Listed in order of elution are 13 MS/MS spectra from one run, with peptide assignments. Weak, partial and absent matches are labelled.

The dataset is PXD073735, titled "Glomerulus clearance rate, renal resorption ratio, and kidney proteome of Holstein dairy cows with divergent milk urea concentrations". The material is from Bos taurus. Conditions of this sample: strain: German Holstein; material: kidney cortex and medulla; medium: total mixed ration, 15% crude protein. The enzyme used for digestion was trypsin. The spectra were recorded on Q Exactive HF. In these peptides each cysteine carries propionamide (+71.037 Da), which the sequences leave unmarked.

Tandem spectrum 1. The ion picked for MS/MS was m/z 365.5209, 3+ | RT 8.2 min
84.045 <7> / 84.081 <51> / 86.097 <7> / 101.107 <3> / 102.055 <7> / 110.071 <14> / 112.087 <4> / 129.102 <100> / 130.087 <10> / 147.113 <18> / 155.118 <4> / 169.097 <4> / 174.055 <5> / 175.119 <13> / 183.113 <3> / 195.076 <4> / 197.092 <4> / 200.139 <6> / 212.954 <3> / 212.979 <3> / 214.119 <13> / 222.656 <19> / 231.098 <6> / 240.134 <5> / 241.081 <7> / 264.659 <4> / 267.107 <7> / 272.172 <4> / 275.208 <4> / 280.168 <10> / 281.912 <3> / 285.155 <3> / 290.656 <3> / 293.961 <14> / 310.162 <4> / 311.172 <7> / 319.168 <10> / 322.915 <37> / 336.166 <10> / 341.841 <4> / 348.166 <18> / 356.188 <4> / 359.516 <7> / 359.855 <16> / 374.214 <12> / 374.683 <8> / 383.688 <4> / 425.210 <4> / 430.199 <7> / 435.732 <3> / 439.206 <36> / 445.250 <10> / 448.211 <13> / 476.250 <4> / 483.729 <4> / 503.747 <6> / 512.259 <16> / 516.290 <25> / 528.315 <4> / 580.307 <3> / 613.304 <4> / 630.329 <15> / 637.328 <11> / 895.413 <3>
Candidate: AKEEGSW[Dioxidation]KK
ID confidence: 0.90
Calculated monoisotopic mass: 1093.5404 Da; Precursor neutral mass: 1093.541 Da
Peaks accounted for:
* 129.102 = y1-18
* 84.081 = imm(K-17)
* 439.206 = y7-18(2+)
* 147.113 = y1
* 512.259 = y8(2+)
* 448.211 = y7(2+)
* 637.328 = y5
* 319.168 = y5(2+)
* 130.087 = y1-17
* 374.683 = y6-18(2+)
* 102.055 = imm(E)
* 311.172 = b3-18
* 84.045 = imm(E-18)
* 359.516 = parent-18(3+)
* 200.139 = b2
* 503.747 = y8-17(2+)
* 310.162 = y5-18(2+)
* 476.250 = y3-17
* 275.208 = y2
* 383.688 = y6(2+)
* 341.841 = y8(3+)
* 290.656 = y4(2+)
* 183.113 = b2-17
* 580.307 = y4
* 101.107 = imm(K)
* 895.413 = y7

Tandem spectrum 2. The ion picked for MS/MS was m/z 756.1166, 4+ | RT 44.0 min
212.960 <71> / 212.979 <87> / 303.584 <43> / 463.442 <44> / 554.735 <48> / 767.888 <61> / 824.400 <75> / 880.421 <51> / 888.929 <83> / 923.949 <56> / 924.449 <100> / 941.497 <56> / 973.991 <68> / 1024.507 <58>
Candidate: DDKGTEQSITVAQ[Deamidated]DEGIRPNTTM[Oxidation]EGLAK
ID confidence: 0.40
Other contenders: DDKGTEQSITVAQDEGIRPN[Deamidated]TTM[Oxidation]EGLAK [0.15]; anything else [0.45]
These differ only in where the modification sits.
Precursor neutral mass: 3020.437 Da
Peaks accounted for, assuming the first:
* 924.449 = y17(2+)
* 888.929 = y16(2+)
* 824.400 = y15(2+)
* 973.991 = y18(2+)
* 1024.507 = y19(2+)
* 880.421 = y16-17(2+)

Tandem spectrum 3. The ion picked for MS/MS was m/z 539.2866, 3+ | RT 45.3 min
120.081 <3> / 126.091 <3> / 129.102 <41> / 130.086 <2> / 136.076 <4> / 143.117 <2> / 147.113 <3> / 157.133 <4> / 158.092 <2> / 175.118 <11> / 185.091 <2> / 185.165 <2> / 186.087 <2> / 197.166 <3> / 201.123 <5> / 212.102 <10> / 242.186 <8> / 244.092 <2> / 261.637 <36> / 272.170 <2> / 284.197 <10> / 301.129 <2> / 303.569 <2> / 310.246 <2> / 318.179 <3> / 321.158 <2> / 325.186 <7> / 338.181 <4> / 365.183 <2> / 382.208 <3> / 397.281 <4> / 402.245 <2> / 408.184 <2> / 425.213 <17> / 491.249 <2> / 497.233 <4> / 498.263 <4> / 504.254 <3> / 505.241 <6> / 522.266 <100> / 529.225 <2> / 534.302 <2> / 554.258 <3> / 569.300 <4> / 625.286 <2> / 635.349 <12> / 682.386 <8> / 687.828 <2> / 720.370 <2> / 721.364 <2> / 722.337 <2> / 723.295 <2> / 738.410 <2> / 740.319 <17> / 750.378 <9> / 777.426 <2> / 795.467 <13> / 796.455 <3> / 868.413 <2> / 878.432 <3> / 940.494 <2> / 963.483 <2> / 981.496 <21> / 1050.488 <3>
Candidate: LKPNLGN[Deamidated]GADLPSYR
ID confidence: 0.95
Calculated monoisotopic mass: 1614.8366 Da; Precursor neutral mass: 1614.838 Da
Peaks accounted for:
* 522.266 = y4
* 261.637 = y4(2+)
* 981.496 = b10
* 425.213 = y3
* 635.349 = y5
* 175.118 = y1
* 212.102 = int(PN)
* 750.378 = y6
* 242.186 = b2
* 325.186 = int(PNL)
* 505.241 = y4-17
* 497.233 = y9(2+)
* 338.181 = y2
* 136.076 = imm(Y)
* 318.179 = y5(2+)
* 504.254 = y4-18
* 382.208 = int(PNLG)
* 1050.488 = y10
* 878.432 = y8
* 554.258 = int(PNLGN[Deamidated]G)
* 158.092 = y1-17
* 777.426 = b8-18
* 721.364 = b14(2+)
* 244.092 = int(N[Deamidated]GA)
* 963.483 = b10-18
* 491.249 = b10(2+)
* 738.410 = b7
* 321.158 = y2-17
* 687.828 = y13(2+)
* 408.184 = y3-17
* 185.091 = int(PS)

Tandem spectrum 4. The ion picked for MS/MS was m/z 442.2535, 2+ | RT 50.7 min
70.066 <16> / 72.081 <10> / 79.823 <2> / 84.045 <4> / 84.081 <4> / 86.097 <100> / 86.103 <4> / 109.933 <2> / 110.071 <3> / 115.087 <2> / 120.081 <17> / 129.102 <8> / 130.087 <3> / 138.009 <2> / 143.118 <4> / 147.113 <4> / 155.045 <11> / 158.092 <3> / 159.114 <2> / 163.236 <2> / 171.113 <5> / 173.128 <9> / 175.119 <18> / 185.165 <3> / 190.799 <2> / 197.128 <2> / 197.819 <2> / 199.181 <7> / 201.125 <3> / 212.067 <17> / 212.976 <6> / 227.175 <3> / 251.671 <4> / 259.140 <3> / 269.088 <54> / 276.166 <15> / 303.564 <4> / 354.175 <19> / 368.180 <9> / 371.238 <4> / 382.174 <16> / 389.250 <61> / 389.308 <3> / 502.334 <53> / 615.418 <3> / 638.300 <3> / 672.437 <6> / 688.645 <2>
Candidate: GN[Ammonia-loss]GGLILTR
ID confidence: 0.70
Other contenders: anything else [0.30]
Precursor neutral mass: 882.492 Da
Peaks accounted for:
* 86.097 = imm(L/I)
* 389.250 = y3
* 269.088 = b4
* 502.334 = y4
* 354.175 = a5
* 175.119 = y1
* 212.067 = b3
* 382.174 = b5
* 276.166 = y2
* 155.045 = b2
* 199.181 = int(LI-28)
* 672.437 = y6
* 171.113 = int(GL)
* 251.671 = y4(2+)
* 143.118 = int(GL-28)
* 371.238 = y3-18
* 615.418 = y5
* 227.175 = int(LI)
* 259.140 = y2-17
* 158.092 = y1-17

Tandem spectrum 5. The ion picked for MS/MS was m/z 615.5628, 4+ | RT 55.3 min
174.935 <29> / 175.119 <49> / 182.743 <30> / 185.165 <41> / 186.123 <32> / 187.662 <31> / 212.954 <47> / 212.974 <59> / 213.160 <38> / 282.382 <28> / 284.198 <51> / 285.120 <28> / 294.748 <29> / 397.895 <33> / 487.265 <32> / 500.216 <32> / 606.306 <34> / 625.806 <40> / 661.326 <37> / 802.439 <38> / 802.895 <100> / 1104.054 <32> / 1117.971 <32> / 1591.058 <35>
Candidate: VIAINVEDPDAANYNDINDVKR with an M+1 precursor
ID confidence: 0.90
Calculated monoisotopic mass: 2457.2136 Da; Precursor neutral mass: 2458.222 Da (M+1 peak)
Peaks accounted for:
* 802.895 = y14(2+)
* 284.198 = b3
* 175.119 = y1
* 185.165 = a2
* 625.806 = y10(2+)
* 213.160 = b2
* 661.326 = y11(2+)
* 487.265 = y8(2+)

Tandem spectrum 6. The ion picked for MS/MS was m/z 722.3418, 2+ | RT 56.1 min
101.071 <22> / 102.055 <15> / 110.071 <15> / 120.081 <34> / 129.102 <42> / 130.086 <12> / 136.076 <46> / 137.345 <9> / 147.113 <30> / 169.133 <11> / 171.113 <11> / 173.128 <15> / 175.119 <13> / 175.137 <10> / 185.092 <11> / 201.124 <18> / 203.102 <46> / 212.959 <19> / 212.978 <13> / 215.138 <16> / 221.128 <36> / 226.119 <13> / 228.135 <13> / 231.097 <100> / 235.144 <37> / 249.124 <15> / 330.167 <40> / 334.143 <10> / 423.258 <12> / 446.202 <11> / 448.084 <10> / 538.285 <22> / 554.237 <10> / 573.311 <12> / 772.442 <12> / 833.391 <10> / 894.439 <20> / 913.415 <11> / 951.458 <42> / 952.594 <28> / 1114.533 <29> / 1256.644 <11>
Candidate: TEVYGPMQN[Deamidated]YLK
ID confidence: 0.98
Calculated monoisotopic mass: 1442.6752 Da; Precursor neutral mass: 1442.669 Da
Peaks accounted for:
* 231.097 = b2
* 136.076 = imm(Y)
* 203.102 = a2
* 951.458 = y8
* 129.102 = y1-18
* 330.167 = b3
* 147.113 = y1
* 1114.533 = y9
* 101.071 = imm(Q)
* 538.285 = y4
* 894.439 = y7
* 102.055 = imm(E)
* 130.086 = y1-17
* 423.258 = y3

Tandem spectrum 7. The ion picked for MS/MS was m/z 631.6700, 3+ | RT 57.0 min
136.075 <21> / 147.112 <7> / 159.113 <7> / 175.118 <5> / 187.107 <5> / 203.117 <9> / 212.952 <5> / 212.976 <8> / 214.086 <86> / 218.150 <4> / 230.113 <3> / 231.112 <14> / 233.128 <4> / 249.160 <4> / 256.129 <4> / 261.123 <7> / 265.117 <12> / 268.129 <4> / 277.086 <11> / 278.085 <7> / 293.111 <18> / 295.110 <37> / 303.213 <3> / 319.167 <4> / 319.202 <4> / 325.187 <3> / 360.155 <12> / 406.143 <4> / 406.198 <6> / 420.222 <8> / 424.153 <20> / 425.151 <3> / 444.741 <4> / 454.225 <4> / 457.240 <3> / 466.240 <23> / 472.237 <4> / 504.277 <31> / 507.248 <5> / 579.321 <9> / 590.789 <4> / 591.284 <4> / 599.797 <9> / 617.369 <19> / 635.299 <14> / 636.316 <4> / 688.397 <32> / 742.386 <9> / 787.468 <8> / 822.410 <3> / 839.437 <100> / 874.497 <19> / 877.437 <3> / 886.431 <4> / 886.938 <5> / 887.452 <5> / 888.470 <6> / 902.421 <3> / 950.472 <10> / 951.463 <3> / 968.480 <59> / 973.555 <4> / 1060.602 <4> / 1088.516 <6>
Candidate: YELTQPTSVSVALGQTAK
ID confidence: 0.99
Calculated monoisotopic mass: 1891.9891 Da; Precursor neutral mass: 1891.988 Da; Peptide ends: one end was not made by the enzyme
Peaks accounted for:
* 688.397 = y7
* 504.277 = y5
* 136.075 = imm(Y)
* 617.369 = y6
* 874.497 = y9
* 293.111 = b2
* 635.299 = b5
* 265.117 = a2
* 787.468 = y8
* 147.112 = y1
* 1088.516 = b10-18
* 406.198 = b3
* 507.248 = b4
* 319.202 = y3
* 472.237 = int(ELTQ)
* 1060.602 = y11
* 973.555 = y10
* 218.150 = y2
* 902.421 = b8-18

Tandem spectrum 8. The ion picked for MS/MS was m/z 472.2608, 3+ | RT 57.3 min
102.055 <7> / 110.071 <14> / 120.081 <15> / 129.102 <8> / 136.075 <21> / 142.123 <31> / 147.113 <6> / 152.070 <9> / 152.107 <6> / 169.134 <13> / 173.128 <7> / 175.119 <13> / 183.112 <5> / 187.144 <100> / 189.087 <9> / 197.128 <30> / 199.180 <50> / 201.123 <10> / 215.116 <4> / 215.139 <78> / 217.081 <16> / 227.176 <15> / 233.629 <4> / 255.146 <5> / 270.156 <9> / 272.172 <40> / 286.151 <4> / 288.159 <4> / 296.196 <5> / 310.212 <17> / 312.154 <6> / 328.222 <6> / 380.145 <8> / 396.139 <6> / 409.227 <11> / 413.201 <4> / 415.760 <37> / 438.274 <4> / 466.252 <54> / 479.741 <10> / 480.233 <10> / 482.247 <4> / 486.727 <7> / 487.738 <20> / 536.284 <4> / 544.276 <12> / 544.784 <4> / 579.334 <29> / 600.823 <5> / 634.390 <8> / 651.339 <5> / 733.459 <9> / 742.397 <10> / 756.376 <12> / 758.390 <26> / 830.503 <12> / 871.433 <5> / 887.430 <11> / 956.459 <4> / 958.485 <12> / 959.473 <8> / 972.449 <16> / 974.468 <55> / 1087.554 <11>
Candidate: no confident match
Precursor neutral mass: 1413.761 Da

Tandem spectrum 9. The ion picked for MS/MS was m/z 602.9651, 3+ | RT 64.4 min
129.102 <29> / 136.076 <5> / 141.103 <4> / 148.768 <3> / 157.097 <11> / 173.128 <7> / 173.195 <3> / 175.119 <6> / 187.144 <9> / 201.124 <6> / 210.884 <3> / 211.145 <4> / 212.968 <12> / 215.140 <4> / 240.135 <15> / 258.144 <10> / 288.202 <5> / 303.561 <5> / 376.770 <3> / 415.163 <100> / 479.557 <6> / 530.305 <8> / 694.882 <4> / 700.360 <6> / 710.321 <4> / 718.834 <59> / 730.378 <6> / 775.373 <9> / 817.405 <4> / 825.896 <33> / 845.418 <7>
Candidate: GVTLPETIEDAENLQR plus a sodium ion in place of a proton (+21.982 Da), site not determined
ID confidence: 0.40
Other contenders: anything else [0.60]
Precursor neutral mass: 1805.873 Da
Peaks accounted for:
* 718.834 = y12(2+)
* 825.896 = y14(2+)
* 129.102 = a2
* 240.135 = b3-18
* 157.097 = b2
* 258.144 = b3
* 775.373 = y13(2+)
* 187.144 = int(TL-28)
* 530.305 = y4
* 173.128 = int(VT-28)
* 845.418 = y7
* 730.378 = y6
* 201.124 = int(VT)
* 175.119 = y1
* 215.140 = int(TL)
* 710.321 = y12-17(2+)
* 211.145 = int(LP)

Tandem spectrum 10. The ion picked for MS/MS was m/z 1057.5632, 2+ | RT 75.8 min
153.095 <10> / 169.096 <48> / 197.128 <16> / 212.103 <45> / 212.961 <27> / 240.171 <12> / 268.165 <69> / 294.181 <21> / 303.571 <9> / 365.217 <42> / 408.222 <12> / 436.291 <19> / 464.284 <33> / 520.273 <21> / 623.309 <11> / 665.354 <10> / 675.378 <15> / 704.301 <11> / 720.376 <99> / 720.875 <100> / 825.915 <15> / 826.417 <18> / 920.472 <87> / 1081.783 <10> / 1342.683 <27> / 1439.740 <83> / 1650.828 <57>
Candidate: PAVPVPNPPPIDPASLEEFK
ID confidence: 0.90
Calculated monoisotopic mass: 2113.1096 Da; Precursor neutral mass: 2113.112 Da
Peaks accounted for:
* 720.875 = y13(2+) isotope
* 720.376 = y13(2+)
* 920.472 = y8
* 1439.740 = y13
* 268.165 = b3
* 1650.828 = y15
* 169.096 = b2
* 212.103 = int(PN)
* 365.217 = b4
* 464.284 = b5
* 1342.683 = y12
* 520.273 = int(PPPID)
* 294.181 = y2
* 436.291 = a5
* 826.417 = y15(2+) isotope
* 197.128 = int(VP)
* 825.915 = y15(2+)
* 675.378 = b7
* 408.222 = int(PVPN)
* 240.171 = a3
* 665.354 = y5

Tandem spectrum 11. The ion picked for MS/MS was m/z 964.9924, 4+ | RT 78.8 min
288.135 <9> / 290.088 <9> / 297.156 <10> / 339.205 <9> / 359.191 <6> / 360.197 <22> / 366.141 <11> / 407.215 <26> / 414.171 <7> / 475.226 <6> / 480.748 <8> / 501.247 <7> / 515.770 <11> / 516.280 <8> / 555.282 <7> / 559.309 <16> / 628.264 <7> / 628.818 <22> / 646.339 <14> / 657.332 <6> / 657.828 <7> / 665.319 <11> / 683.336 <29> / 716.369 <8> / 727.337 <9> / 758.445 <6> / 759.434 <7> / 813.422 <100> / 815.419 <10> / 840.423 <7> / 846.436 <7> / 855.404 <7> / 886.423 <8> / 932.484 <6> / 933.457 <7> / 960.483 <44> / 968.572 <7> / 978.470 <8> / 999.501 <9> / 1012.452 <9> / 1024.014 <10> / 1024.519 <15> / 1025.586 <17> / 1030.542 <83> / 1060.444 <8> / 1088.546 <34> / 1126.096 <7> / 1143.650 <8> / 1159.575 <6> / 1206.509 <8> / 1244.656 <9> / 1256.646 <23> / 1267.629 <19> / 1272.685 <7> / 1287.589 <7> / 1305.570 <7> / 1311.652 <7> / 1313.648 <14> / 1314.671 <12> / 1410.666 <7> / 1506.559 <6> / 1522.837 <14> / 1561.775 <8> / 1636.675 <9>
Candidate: QSEPIQPVNTWEISSLPSTTVTSETLPSSLSPSVEK with an M+1 precursor
ID confidence: 0.80
Other contenders: QSEPIQPVN[Deamidated]TWEISSLPSTTVTSETLPSSLSPSVEK [0.10]
The 1 Da shift has two readings: isotope or deamidation.
Precursor neutral mass: 3855.940 Da (M+1 peak)
Peaks accounted for, assuming the first:
* 1030.542 = y10
* 960.483 = parent-17(4+)
* 683.336 = b6
* 559.309 = y5
* 1024.519 = y20(2+) isotope
* 646.339 = y6
* 515.770 = y10(2+)
* 665.319 = b6-18
* 1024.014 = y20(2+)
* 1244.656 = y12
* 727.337 = int(PVNTWE)
* 339.205 = int(PIQ)
* 1561.775 = y15
* 555.282 = b5
* 501.247 = int(VNTW)
* 759.434 = y7

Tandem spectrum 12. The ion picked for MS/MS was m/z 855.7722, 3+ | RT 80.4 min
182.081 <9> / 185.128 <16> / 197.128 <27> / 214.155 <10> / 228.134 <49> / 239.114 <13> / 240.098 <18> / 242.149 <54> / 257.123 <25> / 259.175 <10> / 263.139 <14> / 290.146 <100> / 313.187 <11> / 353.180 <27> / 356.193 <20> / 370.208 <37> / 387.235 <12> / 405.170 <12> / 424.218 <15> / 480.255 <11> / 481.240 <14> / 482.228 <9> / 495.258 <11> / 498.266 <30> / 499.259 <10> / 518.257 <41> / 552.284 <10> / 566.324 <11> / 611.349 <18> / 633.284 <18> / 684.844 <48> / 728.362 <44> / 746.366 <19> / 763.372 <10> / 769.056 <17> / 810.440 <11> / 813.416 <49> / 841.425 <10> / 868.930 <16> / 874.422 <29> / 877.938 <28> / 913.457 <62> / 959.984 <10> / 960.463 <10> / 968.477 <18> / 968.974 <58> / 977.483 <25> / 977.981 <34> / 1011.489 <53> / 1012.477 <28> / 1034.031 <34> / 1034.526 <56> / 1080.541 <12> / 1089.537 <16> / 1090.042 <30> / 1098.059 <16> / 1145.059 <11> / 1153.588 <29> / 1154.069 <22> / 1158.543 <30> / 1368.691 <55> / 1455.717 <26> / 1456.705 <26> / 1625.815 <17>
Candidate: AAVQQLQAEGLSPLFHQLDIDDR with an M+1 precursor
ID confidence: 0.90
Calculated monoisotopic mass: 2563.3031 Da; Precursor neutral mass: 2564.295 Da (M+1 peak)
Peaks accounted for:
* 290.146 = y2
* 913.457 = y16(2+)
* 968.974 = y17-17(2+)
* 1034.526 = y18(2+) isotope
* 1368.691 = y11
* 242.149 = b3
* 1011.489 = y8
* 228.134 = int(VQ)
* 813.416 = y14(2+)
* 684.844 = y11(2+)
* 728.362 = y12(2+)
* 518.257 = y4
* 370.208 = b4
* 977.981 = y17(2+) isotope
* 1034.031 = y18(2+)
* 1090.042 = y19-17(2+) isotope
* 498.266 = b5
* 1158.543 = y9
* 874.422 = y7
* 877.938 = y15(2+)
* 353.180 = b4-17
* 1455.717 = y12
* 977.483 = y17(2+)
* 257.123 = int(QQ)
* 356.193 = int(VQQ)
* 746.366 = y6
* 633.284 = y5
* 968.477 = y17-18(2+)
* 611.349 = b6
* 1625.815 = y14
* 1098.059 = y19(2+)
* 1089.537 = y19-17(2+)
* 868.930 = y15-18(2+)
* 481.240 = b5-17
* 405.170 = y3
* 480.255 = b5-18
* 313.187 = int(LQA)
* 810.440 = b8
* 214.155 = a3

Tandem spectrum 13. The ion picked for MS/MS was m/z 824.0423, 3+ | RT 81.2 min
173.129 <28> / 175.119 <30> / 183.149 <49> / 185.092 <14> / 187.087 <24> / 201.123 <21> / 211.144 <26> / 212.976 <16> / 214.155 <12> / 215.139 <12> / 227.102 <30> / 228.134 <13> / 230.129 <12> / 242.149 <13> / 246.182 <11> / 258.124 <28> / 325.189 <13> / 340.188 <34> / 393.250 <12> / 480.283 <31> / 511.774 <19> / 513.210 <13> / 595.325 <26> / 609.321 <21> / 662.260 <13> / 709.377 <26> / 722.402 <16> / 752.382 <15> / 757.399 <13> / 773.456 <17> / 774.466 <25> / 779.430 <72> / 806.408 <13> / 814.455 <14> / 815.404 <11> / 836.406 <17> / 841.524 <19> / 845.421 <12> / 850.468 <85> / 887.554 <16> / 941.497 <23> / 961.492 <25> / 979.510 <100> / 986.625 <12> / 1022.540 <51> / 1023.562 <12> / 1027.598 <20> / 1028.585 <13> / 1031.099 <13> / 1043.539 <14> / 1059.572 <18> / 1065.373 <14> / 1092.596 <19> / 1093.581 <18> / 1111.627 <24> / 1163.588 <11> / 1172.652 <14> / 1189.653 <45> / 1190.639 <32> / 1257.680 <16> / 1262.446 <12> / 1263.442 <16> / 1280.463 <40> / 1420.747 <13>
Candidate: AWGSEMNCDTNPLEAGLESFVK with an M+1 precursor
ID confidence: 0.99
Calculated monoisotopic mass: 2468.0988 Da; Precursor neutral mass: 2469.105 Da (M+1 peak)
Peaks accounted for:
* 979.510 = y9
* 850.468 = y8
* 779.430 = y7
* 183.149 = int(PL-28)
* 1189.653 = y11
* 1280.463 = b11
* 340.188 = int(PLE)
* 480.283 = y4
* 258.124 = b2
* 211.144 = int(PL)
* 595.325 = y11(2+)
* 961.492 = y9-18
* 609.321 = y5
* 1092.596 = y10
* 722.402 = y6
* 1263.442 = b11-17
* 1065.373 = b9
* 662.260 = b6
* 513.210 = b5-18
* 325.189 = int(NPL)
* 242.149 = int(AGL)
* 230.129 = a2
* 393.250 = y3
* 1262.446 = b11-18
* 246.182 = y2